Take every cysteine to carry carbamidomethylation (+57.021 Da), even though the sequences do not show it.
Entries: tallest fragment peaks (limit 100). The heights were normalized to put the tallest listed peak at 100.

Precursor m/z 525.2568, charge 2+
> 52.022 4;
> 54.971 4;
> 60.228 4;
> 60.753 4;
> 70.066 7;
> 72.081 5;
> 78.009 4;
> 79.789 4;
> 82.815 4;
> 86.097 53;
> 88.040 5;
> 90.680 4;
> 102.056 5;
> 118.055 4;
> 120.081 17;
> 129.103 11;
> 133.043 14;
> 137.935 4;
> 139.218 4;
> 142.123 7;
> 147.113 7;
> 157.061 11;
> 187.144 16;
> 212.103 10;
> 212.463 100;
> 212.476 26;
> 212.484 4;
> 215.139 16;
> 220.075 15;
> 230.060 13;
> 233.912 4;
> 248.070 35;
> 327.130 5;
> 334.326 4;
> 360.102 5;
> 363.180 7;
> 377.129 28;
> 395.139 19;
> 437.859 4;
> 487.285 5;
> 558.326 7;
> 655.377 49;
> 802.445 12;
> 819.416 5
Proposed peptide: CSFPASGPVK (prob. 99%)
Mods: only the fixed ones
Calculated mass: 1048.5012 Da
Precursor mass error: -2.0 ppm
Share of listed intensity explained: 42%
Protein: NAD-specific glutamate dehydrogenase (CNAG_00879, J9VU39)
Location: 210-219
Measured neutral mass: 1048.499 Da
Order not fixed by the main ion series: C1-S2, S6-V9
Fragment ions:
ion	m/z
imm. P	70.066
imm. V	72.081
imm. F	120.081
y1-H2O+	129.103
a1+	133.043
y1+	147.113
a2+	220.075
b2-H2O+	230.060
b2+	248.070
b3-H2O+	377.129
b3+	395.139
y5+	487.285
y6+	558.326
y7+	655.377
y8+	802.445

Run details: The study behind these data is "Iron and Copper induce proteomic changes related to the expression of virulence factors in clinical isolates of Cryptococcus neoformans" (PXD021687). Species sampled: Cryptococcus neoformans VNI. The study asks how combined iron and copper exposure changes the cytoplasmic proteome of two clinical isolates of Cryptococcus neoformans var. grubii VNI with high and low pathogenicity. Each isolate was grown in minimal medium with or without 50 µM iron plus 500 µM copper, in four biological replicates, and the conditions were compared by label-free quantitative proteomics. Recorded for this sample: strain: clinical isolate 2807 (VNI); material: cytoplasmic protein extract of yeast cells; medium: minimal medium. The proteins were cleaved with trypsin. For these measurements the instrument was Q Exactive HF.